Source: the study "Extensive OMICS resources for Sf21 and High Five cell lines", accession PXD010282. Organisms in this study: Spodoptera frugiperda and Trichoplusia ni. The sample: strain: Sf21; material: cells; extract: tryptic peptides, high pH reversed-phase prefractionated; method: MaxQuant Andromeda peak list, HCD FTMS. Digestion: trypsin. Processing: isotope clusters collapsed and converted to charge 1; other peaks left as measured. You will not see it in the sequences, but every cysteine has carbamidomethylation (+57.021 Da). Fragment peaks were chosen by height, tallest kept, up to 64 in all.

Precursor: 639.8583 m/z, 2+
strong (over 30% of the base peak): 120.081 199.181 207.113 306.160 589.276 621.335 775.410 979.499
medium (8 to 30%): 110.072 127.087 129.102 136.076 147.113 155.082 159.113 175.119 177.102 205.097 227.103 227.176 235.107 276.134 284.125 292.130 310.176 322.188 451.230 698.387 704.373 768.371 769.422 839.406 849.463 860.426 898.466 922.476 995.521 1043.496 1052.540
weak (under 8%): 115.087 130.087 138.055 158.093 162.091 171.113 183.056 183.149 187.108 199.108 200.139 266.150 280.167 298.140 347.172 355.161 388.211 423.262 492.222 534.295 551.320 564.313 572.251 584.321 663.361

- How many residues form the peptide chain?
  Residues: 11.

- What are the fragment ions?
  imm F 120.081
y(1)-H2O 129.102
y(1)-NH3 130.087
imm Y 136.076
y(1) 147.113
a(2) 199.181
b(2) 227.176
GPE internal 284.125
PEA internal 298.140
y(2) 310.176
AFQ internal 347.172
GPEA internal 355.161
y(3) 423.262
y(4)-NH3 534.295
y(4) 551.320
y(5) 698.387
y(6) 769.422
y(7) 898.466
y(8) 995.521
y(9) 1052.540

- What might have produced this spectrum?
  LLGPEAFQLYK (99%)

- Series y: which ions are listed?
  y1, y2, y3, y4, y5, y6, y7, y8 and y9.

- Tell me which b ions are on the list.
  b2.

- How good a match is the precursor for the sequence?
  Using the theoretical m/z of 639.8583, one obtains an error of +0.1 ppm.

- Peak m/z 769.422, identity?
  The peak at m/z 769.422 is the ion y(6), which here means the last 6 residues (AFQLYK), charge 1+.